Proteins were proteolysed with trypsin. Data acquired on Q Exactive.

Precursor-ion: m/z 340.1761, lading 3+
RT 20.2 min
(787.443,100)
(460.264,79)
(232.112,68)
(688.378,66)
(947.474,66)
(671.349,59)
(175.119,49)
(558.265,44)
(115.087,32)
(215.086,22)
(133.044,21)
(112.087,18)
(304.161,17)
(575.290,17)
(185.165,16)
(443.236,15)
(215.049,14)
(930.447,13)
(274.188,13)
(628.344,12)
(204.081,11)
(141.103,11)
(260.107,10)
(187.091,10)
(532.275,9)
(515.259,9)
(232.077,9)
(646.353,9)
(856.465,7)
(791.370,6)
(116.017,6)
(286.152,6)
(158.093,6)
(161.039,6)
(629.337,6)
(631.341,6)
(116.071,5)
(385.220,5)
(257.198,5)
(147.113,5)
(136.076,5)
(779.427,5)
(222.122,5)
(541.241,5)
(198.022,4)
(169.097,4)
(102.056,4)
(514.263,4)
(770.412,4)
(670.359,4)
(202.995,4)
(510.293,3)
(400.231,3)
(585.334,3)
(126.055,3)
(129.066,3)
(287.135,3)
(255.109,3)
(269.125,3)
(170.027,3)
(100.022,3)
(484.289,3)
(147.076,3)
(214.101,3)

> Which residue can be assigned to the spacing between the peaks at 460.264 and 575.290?
Gap of 115.026 observed, consistent with residue mass 115.027 for aspartate (D).

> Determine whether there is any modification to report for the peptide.
Yes, it bears carbamidomethylation on C2.

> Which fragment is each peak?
{"Imm-E": 102.056, "Imm-R-NH3": 112.087, "Imm-C(cam)": 133.044, "y1-NH3": 158.093, "y1": 175.119, "a2": 204.081, "y3-NH3++": 222.122, "b2": 232.077, "int(C[+57.0215]V-CO)": 232.112, "int(C[+57.0215]V)": 260.107, "y2-H2O": 286.152, "y2-NH3": 287.135, "y2": 304.161, "y6-H2O++": 385.220, "y3-NH3": 443.236, "y3": 460.264, "int(VLDR)": 484.289, "int(LDRE)": 514.263, "b5-H2O": 541.241, "y4-NH3": 558.265, "y4": 575.290, "y5-H2O": 670.359, "y5-NH3": 671.349, "y5": 688.378, "y6-NH3": 770.412, "y6": 787.443, "y7-NH3": 930.447, "y7": 947.474}

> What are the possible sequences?
AC[+57.0215]VLDRER 0.99

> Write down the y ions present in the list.
y1, y2, y3, y4, y5, y6 and y7.

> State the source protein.
PTS sugar transporter subunit IIA (FUT82_06375, A0A0B7GQQ6, Treponema phagedenis), residues 46 to 53 (other genes whose proteins hold it: 2).